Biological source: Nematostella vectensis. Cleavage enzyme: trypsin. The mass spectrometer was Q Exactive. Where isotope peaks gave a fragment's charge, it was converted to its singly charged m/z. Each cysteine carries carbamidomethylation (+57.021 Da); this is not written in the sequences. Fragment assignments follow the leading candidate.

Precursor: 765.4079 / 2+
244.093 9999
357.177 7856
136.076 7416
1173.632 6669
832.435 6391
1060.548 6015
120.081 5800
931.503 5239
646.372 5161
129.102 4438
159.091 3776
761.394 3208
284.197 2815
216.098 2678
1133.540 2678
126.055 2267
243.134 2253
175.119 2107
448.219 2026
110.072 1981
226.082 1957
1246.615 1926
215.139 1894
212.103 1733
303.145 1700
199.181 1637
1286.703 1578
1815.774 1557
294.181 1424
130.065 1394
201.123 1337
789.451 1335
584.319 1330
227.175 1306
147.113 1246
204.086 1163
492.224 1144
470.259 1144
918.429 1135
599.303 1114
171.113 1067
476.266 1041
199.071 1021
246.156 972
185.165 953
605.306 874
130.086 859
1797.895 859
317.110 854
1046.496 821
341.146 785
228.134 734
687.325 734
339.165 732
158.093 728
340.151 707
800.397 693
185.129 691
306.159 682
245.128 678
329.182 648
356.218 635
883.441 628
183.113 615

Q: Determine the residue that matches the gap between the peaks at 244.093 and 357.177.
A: The gap comes to 113.084. The residue that fits is leucine or isoleucine (L/I), residue mass 113.084.

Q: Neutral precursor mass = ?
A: Taking the proton mass 1.00728 off the m/z and then multiplying by 2 gives 1528.801 Da.

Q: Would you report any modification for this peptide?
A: None to report.

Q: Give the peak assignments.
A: 158.093 -> y1-NH3+ | 171.113 -> internal-VA | 175.119 -> y1+ | 199.181 -> internal-IL-CO | 215.139 -> internal-EI-CO | 216.098 -> a2+ | 226.082 -> b2-H2O+ | 227.175 -> internal-IL | 243.134 -> internal-EI | 244.093 -> b2+ | 246.156 -> y2+ | 329.182 -> a3+ | 339.165 -> b3-H2O+ | 340.151 -> b3-NH3+ | 356.218 -> internal-EIL | 357.177 -> b3+ | 470.259 -> b4+ | 476.266 -> y4+ | 599.303 -> b5+ | 646.372 -> y6+ | 761.394 -> y7+ | 832.435 -> y8+ | 931.503 -> y9+ | 1060.548 -> y10+ | 1173.632 -> y11+ | 1286.703 -> y12+

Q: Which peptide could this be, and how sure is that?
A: NEILEVADGIMVAR (fairly high)

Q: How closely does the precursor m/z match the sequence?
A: The calculated m/z comes out at 765.4032, for an error of +6.1 ppm.

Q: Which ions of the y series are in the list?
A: y1, y2, y4, y6, y7, y8, y9, y10, y11 and y12.